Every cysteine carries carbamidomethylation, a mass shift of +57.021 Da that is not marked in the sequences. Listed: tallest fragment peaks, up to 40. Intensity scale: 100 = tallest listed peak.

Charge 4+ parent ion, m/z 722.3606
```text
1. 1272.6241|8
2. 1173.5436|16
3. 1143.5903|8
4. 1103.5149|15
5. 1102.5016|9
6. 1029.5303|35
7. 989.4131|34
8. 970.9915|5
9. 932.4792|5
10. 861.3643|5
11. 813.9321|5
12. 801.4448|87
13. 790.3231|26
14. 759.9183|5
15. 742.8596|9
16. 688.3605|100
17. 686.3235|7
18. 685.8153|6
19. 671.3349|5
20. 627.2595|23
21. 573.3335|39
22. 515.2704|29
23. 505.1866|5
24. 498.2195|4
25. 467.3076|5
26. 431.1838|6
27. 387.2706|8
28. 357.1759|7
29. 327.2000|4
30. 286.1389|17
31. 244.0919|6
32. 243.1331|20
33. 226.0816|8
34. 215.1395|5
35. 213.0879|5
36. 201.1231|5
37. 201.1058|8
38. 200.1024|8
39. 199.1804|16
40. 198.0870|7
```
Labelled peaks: 200.1024 -> internal AQ, 201.1231 -> internal SI, 213.0879 -> internal DP, 215.1395 -> internal IE-CO, 226.0816 -> internal EN-H2O, 243.1331 -> internal IE, 244.0919 -> internal EN, 286.1389 -> b3+, 357.1759 -> internal IEN, 387.2706 -> y3+, 498.2195 -> b5+, 515.2704 -> y9++, 573.3335 -> y5+, 627.2595 -> b6+, 671.3349 -> y6-NH3+, 688.3605 -> y6+, 790.3231 -> b7+, 801.4448 -> y7+, 861.3643 -> b8+, 932.4792 -> y8+, 989.4131 -> b9+, 1029.5303 -> y9+, 1102.5016 -> b10+, 1143.5903 -> y10+, 1173.5436 -> b11+, 1272.6241 -> y11+
Peptide call: LGDPDEYAQLAQSIIENPMLN(+0.98)GEVIR
Estimated probability: 99%
Modifications: deamidation on N21 | Elemental formula: C125H200N32O44S | Calculated monoisotopic mass: 2885.4117 Da | Mass error: +0.6 ppm | Backbone bonds with an ion: 16 of 25 | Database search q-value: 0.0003 | Protein match: 3-hydroxyacyl-CoA dehydrogenase type-2 (TRIADDRAFT_22420, B3RSU4) | Observed mass: 2885.413 Da

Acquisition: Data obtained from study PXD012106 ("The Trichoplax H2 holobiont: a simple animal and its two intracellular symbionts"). The sample derives from Trichoplax sp. H2. The proteins were cleaved with trypsin. Spectra were acquired by HCD fragmentation; the instrument was Q Exactive.